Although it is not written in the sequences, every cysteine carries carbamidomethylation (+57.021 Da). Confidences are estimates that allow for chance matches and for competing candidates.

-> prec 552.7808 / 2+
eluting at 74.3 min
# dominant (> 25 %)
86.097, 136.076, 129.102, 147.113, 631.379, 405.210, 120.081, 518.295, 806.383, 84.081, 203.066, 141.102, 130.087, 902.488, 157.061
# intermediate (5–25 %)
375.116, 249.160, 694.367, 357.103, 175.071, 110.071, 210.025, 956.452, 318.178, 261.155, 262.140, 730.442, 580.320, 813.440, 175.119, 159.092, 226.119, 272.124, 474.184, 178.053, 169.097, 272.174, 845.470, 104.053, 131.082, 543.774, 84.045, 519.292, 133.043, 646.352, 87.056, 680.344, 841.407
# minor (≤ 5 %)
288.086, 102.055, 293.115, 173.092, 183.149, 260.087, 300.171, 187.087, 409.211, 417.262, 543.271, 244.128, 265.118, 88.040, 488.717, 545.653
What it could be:
#1 SDGDVIISGNK [0.99]
Chemical formula: C45H77N13O19 | Mass error: +1.1 ppm | Matched intensity: 56% | Cleavages seen: 9 of 10
What each peak is: 84.08 immonium K-17; 86.10 immonium L/I; 87.06 immonium N; 88.04 immonium D; 129.10 y1-18; 130.09 y1-17; 147.11 y1; 175.07 a2; 203.07 b2; 244.13 y2-17; 260.09 b3; 261.16 y2; 272.12 internal-GDV; 288.09 internal-DGD; 318.18 y3; 357.10 b4-18; 375.12 b4; 405.21 y4; 474.18 b5; 518.30 y5; 543.77 parent-18^2; 631.38 y6; 730.44 y7; 845.47 y8; 902.49 y9

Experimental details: Sample source (organism): Homo sapiens. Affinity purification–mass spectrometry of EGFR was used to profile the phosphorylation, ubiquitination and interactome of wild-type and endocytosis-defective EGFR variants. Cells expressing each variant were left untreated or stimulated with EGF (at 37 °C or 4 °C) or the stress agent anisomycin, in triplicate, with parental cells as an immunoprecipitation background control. Sample details: material: cells; extract: EGFR immunoprecipitate; method: AP-MS, Q Exactive. Fragmentation method: HCD.